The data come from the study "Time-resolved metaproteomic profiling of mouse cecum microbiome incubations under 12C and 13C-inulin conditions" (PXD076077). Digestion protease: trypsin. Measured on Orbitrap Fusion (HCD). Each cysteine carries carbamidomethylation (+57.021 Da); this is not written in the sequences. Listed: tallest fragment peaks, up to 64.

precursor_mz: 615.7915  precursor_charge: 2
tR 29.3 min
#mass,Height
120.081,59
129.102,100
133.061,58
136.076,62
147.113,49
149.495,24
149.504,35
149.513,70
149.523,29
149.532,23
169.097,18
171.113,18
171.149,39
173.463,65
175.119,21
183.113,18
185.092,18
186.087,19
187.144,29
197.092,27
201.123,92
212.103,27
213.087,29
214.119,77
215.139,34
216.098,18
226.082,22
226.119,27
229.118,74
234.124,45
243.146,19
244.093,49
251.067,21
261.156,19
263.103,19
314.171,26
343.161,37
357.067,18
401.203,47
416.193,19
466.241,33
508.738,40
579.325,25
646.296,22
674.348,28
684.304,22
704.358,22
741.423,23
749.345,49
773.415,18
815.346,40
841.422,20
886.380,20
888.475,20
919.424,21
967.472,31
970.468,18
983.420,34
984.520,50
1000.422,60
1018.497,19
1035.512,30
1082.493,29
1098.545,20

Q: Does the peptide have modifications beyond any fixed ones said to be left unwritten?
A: None.

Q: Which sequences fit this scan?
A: SIHQIFDEQN (firm, 99%)

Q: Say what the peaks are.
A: 120.081 = imm F, 133.061 = y1, 183.113 = b2-18, 201.123 = b2, 244.093 = y2-17, 466.241 = b4, 579.325 = b5, 841.422 = b7, 970.468 = b8

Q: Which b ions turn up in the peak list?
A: b2, b4, b5, b7 and b8.

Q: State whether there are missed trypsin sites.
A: Missed cleavages: none.